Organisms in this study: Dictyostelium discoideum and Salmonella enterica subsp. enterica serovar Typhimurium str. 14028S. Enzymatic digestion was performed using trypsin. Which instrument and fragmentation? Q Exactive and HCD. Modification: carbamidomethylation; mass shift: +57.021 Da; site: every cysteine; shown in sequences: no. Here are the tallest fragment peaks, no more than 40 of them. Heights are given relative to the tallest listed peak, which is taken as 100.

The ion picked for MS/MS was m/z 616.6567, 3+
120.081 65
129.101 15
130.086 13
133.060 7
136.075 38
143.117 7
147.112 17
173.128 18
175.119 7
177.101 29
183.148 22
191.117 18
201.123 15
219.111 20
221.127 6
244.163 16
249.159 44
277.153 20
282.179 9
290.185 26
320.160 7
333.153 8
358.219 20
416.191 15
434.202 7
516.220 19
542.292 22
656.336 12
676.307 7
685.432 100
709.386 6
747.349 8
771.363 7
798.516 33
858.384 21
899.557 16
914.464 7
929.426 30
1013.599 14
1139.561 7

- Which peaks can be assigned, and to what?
  - y1 +K, 147.112
- y2 +P, 244.163
- y5 +PNS, 542.292
- y6 +N, 656.336
- y7 +D, 771.363
- y8 +S, 858.384
- y9 +A, 929.426
- y11 +PI, 1139.561
- b2 +YL, 277.153
- b6, 709.386
- y1-H2O, 129.101
- y1-NH3, 130.086
- y6-NH3(2+), 320.160
- a2, 249.159
- int API, 282.179
- immonium F, 120.081
- immonium Y, 136.075

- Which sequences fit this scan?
  YLITFAPIASDNPNSPK (prob. 99%)
Another precursor seems to contribute: FANTIGALVLGR/2 at m/z 616.36, with y1 175.119, b2 219.111, b3 333.153, b4 434.202, y7 685.432, y8 798.516, y9 899.557, y10 1013.599